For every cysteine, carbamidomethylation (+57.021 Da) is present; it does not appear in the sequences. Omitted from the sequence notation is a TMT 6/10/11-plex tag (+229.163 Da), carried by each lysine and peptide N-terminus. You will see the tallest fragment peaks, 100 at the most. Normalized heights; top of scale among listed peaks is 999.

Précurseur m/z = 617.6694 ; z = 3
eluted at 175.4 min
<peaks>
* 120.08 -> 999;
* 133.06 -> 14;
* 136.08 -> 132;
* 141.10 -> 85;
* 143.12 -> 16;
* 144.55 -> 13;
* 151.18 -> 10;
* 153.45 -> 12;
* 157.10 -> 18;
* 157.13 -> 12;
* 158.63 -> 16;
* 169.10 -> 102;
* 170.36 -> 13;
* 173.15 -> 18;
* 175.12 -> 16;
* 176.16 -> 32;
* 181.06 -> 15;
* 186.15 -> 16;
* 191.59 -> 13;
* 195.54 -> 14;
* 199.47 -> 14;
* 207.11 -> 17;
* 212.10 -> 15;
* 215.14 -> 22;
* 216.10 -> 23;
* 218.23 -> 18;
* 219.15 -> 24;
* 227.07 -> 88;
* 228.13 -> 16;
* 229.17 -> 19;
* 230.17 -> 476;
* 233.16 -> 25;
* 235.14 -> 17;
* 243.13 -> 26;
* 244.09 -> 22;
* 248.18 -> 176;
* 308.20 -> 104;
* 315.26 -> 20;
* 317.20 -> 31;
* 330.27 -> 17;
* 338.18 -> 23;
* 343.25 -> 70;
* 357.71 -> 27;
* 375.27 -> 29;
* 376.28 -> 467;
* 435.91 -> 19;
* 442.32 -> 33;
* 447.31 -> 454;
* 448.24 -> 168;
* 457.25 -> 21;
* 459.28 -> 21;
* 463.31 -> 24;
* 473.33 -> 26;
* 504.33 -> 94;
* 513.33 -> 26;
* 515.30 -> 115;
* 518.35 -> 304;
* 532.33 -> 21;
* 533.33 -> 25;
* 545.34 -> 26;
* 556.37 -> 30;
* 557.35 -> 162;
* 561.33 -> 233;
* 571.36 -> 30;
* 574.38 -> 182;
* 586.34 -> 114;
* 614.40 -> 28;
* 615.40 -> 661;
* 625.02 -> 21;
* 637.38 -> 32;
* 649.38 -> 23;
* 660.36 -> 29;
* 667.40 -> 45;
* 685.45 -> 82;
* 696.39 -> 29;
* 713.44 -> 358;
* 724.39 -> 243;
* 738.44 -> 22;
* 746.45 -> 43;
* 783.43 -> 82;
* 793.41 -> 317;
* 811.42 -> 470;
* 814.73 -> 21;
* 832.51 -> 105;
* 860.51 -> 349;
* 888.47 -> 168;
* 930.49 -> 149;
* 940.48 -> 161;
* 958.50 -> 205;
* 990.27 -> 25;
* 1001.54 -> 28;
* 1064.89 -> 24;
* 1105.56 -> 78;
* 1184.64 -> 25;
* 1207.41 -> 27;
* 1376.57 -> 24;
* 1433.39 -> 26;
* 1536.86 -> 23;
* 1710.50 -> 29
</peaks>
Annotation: 120.08 is Imm-F; 615.40 is y4+; 230.17 is intact tag; 811.42 is b5+; 376.28 is y1+; 447.31 is y2+; 793.41 is b5-H2O+; 518.35 is y3+; 724.39 is b4+; 561.33 is b3+; 958.50 is b6+; 448.24 is b2+; 940.48 is b6-H2O+; 930.49 is a6+; 136.08 is Imm-Y; 308.20 is y4++; 169.10 is PA internal; 141.10 is PA-CO internal; 783.43 is a5+; 1105.56 is b7+; 746.45 is y5+; 317.20 is b1+; 696.39 is a4+; 533.33 is a3+
Peptide call: SMLYSFFMPAAK
How sure: 99%
Modified residues: only the fixed ones; Monoisotopic mass: 1849.9876 Da; Backbone bonds with an ion: 11 of 11; From protein: Ubiquitin-like modifier-activating enzyme 1 (UBA1, P22314); Protein positions: 995-1006; Termini: one end was not made by the enzyme; Order taken from the database: none

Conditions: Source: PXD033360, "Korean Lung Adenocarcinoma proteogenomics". The sample derives from Homo sapiens. Sample conditions: material: lung tissue; clinical group: never-smoker lung adenocarcinoma without EGFR or ALK alteration; extract: tryptic peptides, high-pH reversed-phase fraction, global proteome; fraction: 15. The peptides result from digestion with trypsin. Instrument = Q Exactive; fragmentation = HCD.